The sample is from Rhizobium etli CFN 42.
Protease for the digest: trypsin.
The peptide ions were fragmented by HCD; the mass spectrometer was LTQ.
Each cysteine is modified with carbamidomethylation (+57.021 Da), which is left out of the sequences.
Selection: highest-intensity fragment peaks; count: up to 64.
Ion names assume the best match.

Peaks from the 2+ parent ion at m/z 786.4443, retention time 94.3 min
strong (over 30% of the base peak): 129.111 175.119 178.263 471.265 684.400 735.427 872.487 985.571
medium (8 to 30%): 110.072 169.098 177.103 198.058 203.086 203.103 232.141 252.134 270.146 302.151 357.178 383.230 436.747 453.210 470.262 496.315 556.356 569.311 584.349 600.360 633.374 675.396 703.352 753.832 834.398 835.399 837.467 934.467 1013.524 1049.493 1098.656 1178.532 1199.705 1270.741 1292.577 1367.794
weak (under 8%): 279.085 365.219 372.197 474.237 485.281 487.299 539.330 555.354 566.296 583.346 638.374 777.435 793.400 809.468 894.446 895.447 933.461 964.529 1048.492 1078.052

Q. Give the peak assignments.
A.
mz,ion
175.119,y1 +R
232.141,y2 +G
638.374,y6
735.427,y7 +P
872.487,y8 +H
436.747,y8(2+)
985.571,y9 +I
1098.656,y10 +I
1199.705,y11 +T
600.360,y11(2+)
1270.741,y12 +A
1367.794,y13 +P
684.400,y13(2+)
302.151,b3 +GFP
474.237,b5 +AT
837.467,b8 +IIH
675.396,y13-H2O(2+)
569.311,b6-H2O
177.103,a2
809.468,a8
777.435,precursor-H2O(2+)
169.098,internal-PA
252.134,internal-PAT-H2O
270.146,internal-PAT
383.230,internal-PATI
496.315,internal-PATII
633.374,internal-PATIIH
110.072,immonium H

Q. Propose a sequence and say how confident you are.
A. GFPATIIHPGHIVGR
Match confidence: very strong
Alternative assignments: none in contention
Probable co-eluting peptide: M[Oxidation]MNEDVMHLYDR [z=2] - b2 279.085, y3 453.210, y4 566.296, y5 703.352, y6 834.398, y7 933.461, y8 1048.492